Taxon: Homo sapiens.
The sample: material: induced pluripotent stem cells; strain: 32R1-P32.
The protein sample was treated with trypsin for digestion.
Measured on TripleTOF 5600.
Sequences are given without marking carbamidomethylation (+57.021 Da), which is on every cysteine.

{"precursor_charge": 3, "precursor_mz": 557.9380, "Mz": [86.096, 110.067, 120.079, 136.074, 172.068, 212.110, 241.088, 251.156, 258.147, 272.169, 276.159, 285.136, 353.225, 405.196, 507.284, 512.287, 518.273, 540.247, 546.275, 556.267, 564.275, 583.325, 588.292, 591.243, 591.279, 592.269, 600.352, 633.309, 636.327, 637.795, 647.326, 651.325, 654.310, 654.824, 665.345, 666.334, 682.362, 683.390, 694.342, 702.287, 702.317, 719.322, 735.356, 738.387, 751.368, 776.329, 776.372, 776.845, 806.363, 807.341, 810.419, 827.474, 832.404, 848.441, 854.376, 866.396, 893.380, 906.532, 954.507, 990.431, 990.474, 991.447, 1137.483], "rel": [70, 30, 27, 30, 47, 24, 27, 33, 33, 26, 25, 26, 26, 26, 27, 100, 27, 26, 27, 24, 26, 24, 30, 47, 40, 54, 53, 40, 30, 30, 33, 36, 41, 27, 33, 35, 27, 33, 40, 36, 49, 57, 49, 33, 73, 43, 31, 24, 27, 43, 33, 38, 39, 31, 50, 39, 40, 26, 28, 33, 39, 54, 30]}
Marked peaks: 86.096: imm L/I; 120.079: imm F; 172.068: b2; 258.147: y2-H2O; 276.159: y2; 405.196: y3; 518.273: b5-NH3; 637.795: y11++; 665.345: b6-NH3; 682.362: b6; 702.287: y6-NH3; 719.322: y6; 806.363: y7; 848.441: b8-H2O; 893.380: y8; 990.431: y9; 1137.483: y10
Peptide: GNLLHFPSSQGEEEK
Confidence: near certain
Modified residues: none | Formula: C72H110N20O26 | Monoisotopic mass: 1670.7900 Da | Precursor mass error: +1.3 ppm | Explained intensity: 26% | Cleavages seen: 9 of 14 | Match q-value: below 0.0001 | From protein: TP53-binding protein 1 (TP53BP1, Q12888) | Protein positions: 1060-1074 | Protein's organism: Homo sapiens | Order not fixed by the main ion series: G1-N2, Q10-E12, E14-K15